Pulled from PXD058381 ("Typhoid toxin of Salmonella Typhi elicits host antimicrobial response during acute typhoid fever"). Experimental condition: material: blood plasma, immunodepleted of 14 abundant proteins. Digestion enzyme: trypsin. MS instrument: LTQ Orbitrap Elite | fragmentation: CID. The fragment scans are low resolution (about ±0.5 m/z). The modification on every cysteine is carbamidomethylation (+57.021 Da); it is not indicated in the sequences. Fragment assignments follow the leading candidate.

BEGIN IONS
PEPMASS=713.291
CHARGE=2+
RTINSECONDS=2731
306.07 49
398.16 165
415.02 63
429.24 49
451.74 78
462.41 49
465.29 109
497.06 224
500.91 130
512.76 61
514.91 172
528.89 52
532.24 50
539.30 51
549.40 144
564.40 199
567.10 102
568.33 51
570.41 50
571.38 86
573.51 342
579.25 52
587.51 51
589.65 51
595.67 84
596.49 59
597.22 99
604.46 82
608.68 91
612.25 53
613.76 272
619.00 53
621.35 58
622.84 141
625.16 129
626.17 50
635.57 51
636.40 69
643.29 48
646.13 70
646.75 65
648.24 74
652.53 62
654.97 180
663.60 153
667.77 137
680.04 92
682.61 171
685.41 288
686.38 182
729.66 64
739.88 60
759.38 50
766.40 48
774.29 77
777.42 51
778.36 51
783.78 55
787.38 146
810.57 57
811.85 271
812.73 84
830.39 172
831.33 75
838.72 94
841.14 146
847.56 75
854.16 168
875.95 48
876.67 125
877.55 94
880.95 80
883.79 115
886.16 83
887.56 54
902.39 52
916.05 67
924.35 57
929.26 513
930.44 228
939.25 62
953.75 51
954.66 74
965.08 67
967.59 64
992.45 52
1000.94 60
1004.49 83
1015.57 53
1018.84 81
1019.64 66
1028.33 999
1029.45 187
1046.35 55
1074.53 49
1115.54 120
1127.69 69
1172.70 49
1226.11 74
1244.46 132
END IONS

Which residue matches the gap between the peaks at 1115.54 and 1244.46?
The gap is 128.92, which matches glutamate (E), residue mass 129.04.

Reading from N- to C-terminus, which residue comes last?
Tyrosine, i.e. Y.

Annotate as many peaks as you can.
mz,ion
398.16,y3
497.06,y4
571.38,b5
759.38,b7
830.39,b8
929.26,b9
465.29,b9++
1028.33,b10
514.91,b10++
1115.54,b11
1244.46,b12
622.84,b12++
306.07,b3-H2O
831.33,b8 isotope
930.44,b9 isotope
1029.45,b10 isotope

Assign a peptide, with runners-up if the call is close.
GHESCMGAVVSEY (prob. 99%)

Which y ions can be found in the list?
y3 and y4.